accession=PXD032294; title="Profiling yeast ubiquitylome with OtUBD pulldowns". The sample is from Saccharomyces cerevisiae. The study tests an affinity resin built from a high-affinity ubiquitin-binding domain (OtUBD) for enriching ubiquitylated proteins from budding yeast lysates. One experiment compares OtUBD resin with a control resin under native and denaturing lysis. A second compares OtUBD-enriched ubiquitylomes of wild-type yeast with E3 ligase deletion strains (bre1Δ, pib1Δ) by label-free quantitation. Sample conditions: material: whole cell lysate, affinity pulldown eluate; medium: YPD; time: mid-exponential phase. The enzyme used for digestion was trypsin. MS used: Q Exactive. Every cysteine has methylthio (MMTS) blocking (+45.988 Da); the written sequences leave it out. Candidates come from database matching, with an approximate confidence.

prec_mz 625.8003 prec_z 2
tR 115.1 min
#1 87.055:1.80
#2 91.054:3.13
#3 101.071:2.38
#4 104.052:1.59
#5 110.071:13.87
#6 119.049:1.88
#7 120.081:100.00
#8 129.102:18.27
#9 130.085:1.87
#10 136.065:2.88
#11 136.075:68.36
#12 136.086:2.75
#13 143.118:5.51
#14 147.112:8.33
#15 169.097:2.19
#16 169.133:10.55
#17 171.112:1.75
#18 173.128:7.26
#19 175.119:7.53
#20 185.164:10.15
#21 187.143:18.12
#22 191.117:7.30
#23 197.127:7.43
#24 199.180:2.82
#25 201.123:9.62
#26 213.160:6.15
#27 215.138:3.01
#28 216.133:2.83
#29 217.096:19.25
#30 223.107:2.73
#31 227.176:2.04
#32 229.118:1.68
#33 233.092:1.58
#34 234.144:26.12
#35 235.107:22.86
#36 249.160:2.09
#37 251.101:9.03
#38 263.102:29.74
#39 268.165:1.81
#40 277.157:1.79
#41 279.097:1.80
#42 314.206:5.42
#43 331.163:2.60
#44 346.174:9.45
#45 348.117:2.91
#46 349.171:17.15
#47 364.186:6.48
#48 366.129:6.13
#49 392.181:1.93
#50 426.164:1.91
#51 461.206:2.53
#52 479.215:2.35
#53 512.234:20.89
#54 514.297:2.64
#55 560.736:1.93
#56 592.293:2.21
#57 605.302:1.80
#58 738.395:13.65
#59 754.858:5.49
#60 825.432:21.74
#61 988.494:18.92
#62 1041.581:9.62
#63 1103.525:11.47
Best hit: FDYSLLYDSK, probability 0.99
Precursor error: -0.5 ppm | Intensity explained: 74% | From protein: GTPase-activating protein BEM2/IPL2 (BEM2, P39960) | Position in protein: 615-624 | Measured neutral mass: 1249.586 Da | Order taken from the database: none
Fragment annotation:
#1 87.055:1.80 [n/a]
#2 91.054:3.13 [n/a]
#3 101.071:2.38 [n/a]
#4 104.052:1.59 [n/a]
#5 110.071:13.87 [n/a]
#6 119.049:1.88 [n/a]
#7 120.081:100.00 [imm(F)]
#8 129.102:18.27 [y1-H2O]
#9 130.085:1.87 [y1-NH3]
#10 136.065:2.88 [n/a]
#11 136.075:68.36 [imm(Y)]
#12 136.086:2.75 [n/a]
#13 143.118:5.51 [n/a]
#14 147.112:8.33 [y1]
#15 169.097:2.19 [n/a]
#16 169.133:10.55 [n/a]
#17 171.112:1.75 [n/a]
#18 173.128:7.26 [internal-SL-CO]
#19 175.119:7.53 [n/a]
#20 185.164:10.15 [n/a]
#21 187.143:18.12 [n/a]
#22 191.117:7.30 [n/a]
#23 197.127:7.43 [n/a]
#24 199.180:2.82 [internal-LL-CO]
#25 201.123:9.62 [internal-SL]
#26 213.160:6.15 [n/a]
#27 215.138:3.01 [n/a]
#28 216.133:2.83 [y2-H2O]
#29 217.096:19.25 [n/a]
#30 223.107:2.73 [internal-YS-CO]
#31 227.176:2.04 [internal-LL]
#32 229.118:1.68 [n/a]
#33 233.092:1.58 [internal-YS-H2O]
#34 234.144:26.12 [y2]
#35 235.107:22.86 [a2]
#36 249.160:2.09 [n/a]
#37 251.101:9.03 [internal-YS]
#38 263.102:29.74 [b2]
#39 268.165:1.81 [n/a]
#40 277.157:1.79 [n/a]
#41 279.097:1.80 [internal-DY]
#42 314.206:5.42 [internal-SLL]
#43 331.163:2.60 [y3-H2O]
#44 346.174:9.45 [internal-YSL-H2O]
#45 348.117:2.91 [internal-DYS-H2O]
#46 349.171:17.15 [y3]
#47 364.186:6.48 [internal-YSL]
#48 366.129:6.13 [internal-DYS]
#49 392.181:1.93 [internal-LYD]
#50 426.164:1.91 [b3]
#51 461.206:2.53 [n/a]
#52 479.215:2.35 [internal-DYSL]
#53 512.234:20.89 [y4]
#54 514.297:2.64 [n/a]
#55 560.736:1.93 [n/a]
#56 592.293:2.21 [n/a]
#57 605.302:1.80 [n/a]
#58 738.395:13.65 [y6]
#59 754.858:5.49 [n/a]
#60 825.432:21.74 [y7]
#61 988.494:18.92 [y8]
#62 1041.581:9.62 [n/a]
#63 1103.525:11.47 [y9]